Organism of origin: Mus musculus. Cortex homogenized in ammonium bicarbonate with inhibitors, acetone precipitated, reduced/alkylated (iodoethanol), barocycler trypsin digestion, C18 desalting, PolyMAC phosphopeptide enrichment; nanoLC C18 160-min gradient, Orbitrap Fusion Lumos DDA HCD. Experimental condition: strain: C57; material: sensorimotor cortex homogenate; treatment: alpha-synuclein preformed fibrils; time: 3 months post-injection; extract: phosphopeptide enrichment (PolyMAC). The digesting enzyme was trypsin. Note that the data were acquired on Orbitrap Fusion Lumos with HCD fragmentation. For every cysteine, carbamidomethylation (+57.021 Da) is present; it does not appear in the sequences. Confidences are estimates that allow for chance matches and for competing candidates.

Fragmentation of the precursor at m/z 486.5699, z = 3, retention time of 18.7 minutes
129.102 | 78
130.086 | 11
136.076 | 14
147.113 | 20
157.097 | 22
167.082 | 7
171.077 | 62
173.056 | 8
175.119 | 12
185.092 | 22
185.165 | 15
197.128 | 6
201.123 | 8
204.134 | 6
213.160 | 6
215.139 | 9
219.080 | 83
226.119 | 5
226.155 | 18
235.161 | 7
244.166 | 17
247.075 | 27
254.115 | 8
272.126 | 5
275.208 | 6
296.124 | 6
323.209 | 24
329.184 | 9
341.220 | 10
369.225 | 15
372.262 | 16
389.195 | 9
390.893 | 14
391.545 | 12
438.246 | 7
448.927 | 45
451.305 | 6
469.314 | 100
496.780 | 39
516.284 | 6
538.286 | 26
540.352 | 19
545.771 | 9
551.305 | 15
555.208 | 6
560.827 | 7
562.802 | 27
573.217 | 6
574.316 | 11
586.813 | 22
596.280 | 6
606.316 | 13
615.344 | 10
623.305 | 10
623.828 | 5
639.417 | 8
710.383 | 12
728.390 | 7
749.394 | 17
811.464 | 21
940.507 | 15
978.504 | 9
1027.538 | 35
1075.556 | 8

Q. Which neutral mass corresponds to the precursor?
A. 1456.688 Da, which is the difference m/z − 1.00728 multiplied by 3.

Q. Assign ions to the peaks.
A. {"147.11": "y1 +K", "275.21": "y2 +K", "372.26": "y3 +P", "469.31": "y4 +P", "235.16": "y4++", "540.35": "y5 +A", "639.42": "y6 +V", "811.46": "y8 +GD", "940.51": "y9 +E", "1027.54": "y10 +S", "562.80": "y11++ +P", "606.32": "y12++ +S", "247.08": "b2 +DM", "129.10": "y1-H2O", "130.09": "y1-NH3", "451.31": "y4-H2O", "219.08": "a2", "254.12": "int. SPS-H2O", "272.13": "int. SPS", "323.21": "int. PPK"}

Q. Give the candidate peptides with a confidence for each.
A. DMSPSEGDVAPPKK
Conf.: 0.99
Alternatives: none close

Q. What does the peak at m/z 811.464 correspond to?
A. m/z 811.464 is labelled y8, which refers to the last 8 residues (GDVAPPKK), charge 1+.

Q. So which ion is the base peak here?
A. Peak at m/z 469.314, assigned y4: the last 4 residues (PPKK), charge 1+.

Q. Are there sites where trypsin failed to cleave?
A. Yes; the enzyme missed 1, after K13.

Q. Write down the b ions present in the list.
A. b2.